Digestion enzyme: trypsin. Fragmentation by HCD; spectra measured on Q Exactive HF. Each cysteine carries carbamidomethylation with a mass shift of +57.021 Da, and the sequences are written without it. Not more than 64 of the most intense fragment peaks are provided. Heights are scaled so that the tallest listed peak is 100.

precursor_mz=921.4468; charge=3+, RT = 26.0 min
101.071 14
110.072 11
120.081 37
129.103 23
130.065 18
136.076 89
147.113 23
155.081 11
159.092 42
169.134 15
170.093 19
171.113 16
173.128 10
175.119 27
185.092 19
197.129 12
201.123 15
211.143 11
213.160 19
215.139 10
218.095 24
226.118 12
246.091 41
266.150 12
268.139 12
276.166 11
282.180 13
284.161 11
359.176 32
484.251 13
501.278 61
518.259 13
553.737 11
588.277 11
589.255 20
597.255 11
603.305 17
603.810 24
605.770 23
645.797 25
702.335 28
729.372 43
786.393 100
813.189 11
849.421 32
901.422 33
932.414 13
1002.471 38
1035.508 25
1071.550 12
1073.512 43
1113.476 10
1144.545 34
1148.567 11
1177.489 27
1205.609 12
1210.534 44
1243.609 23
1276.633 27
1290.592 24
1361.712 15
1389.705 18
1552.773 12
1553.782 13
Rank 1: (pyro)-QRPGQGLEWIGAIYPGNSDTSYNQK
Reliability: highly likely
Calculated mass: 2761.3096 Da; Precursor mass error: +3.2 ppm; Explained intensity: 33%; Bonds covered: 10 of 24; Measured neutral mass: 2761.319 Da
Assignments:
y1	147.113
y10	1113.476
y11	1210.534
y11 2+	605.770
b2	268.139
b8	849.421
b9	1035.508
b9 2+	518.259
b10	1148.567
b11	1205.609
b11 2+	603.305
b12	1276.633
b13	1389.705
b14	1552.773
y1-H2O	129.103
y11-NH3 2+	597.255
Imm-Q	101.071
Imm-Y	136.076
Imm-W	159.092
b11 2+ isotope	603.810
b14 isotope	1553.782